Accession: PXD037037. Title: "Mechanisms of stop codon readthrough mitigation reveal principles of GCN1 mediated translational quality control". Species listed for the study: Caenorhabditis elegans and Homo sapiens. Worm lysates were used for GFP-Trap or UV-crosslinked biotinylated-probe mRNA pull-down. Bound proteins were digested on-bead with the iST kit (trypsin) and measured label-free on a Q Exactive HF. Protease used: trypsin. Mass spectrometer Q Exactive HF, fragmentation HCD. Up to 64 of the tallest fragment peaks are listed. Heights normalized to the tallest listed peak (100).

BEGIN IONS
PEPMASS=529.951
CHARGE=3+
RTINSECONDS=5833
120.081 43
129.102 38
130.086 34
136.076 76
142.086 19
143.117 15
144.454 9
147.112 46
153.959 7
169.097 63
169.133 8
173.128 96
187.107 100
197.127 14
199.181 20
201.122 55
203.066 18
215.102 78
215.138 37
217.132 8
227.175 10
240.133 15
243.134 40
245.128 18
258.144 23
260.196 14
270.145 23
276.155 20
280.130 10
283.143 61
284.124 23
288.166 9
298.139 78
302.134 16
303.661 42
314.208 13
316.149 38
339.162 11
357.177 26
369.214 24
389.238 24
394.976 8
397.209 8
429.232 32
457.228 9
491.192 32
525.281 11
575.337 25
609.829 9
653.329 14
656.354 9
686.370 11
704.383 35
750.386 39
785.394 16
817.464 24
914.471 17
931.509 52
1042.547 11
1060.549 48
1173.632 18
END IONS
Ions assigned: y1-H2O (129.10); y1-NH3 (130.09); y1 (147.11); a2 (187.11); b2 (215.10); y2-H2O (258.14); y2 (276.16); b3-H2O (284.12); int(DSL-H2O) (298.14); b3 (302.13); int(SLL) (314.21); int(DSL) (316.15); int(LEN) (357.18); y3 (389.24); b4-H2O (397.21); int(LEK[Carboxymethyl]) (429.23); y4 (575.34); y5-H2O (686.37); y5 (704.38); y6 (817.46); y7 (931.51); y8-H2O (1042.55); y8 (1060.55); y9 (1173.63)
Hits:
1. VDSLLENLEK[Carboxymethyl]IEK (likely, 75%)
Measured neutral mass: 1586.831 Da